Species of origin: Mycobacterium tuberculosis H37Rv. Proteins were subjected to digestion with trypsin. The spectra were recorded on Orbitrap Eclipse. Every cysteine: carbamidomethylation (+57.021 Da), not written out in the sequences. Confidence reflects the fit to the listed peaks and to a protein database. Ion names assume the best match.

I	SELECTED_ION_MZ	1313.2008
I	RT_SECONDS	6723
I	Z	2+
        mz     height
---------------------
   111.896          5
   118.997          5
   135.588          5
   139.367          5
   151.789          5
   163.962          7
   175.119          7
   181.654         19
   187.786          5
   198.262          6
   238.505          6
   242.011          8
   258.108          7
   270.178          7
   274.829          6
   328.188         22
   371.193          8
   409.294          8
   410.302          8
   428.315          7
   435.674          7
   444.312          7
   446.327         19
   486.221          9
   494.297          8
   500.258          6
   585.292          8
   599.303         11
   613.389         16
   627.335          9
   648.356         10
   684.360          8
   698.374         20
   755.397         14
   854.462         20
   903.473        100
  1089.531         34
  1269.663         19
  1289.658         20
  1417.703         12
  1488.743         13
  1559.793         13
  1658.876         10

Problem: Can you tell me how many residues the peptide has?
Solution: Residue count: 26.

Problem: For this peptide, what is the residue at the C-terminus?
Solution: Arginine [R].

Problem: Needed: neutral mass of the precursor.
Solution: Mass (neutral) 2624.387 Da, computed as (m/z − 1.00728) × 2.

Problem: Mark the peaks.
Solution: y1 (175.119), y5 (648.356), y8 (903.473), y10 (1089.531), y12 (1289.658), y13 (1417.703), y14 (1488.743), y15 (1559.793), y16 (1658.876), b3 (328.188), b6 (627.335), b7 (698.374), b9 (854.462), int GEA (258.108), int IGEA (371.193)

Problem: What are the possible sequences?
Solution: LVDIGEAVGIVAAQSIGEPGTQLTMR
Match probability: 99%

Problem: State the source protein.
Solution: DNA-directed RNA polymerase subunit beta' (rpoC, P9WGY7), residues 988 to 1013.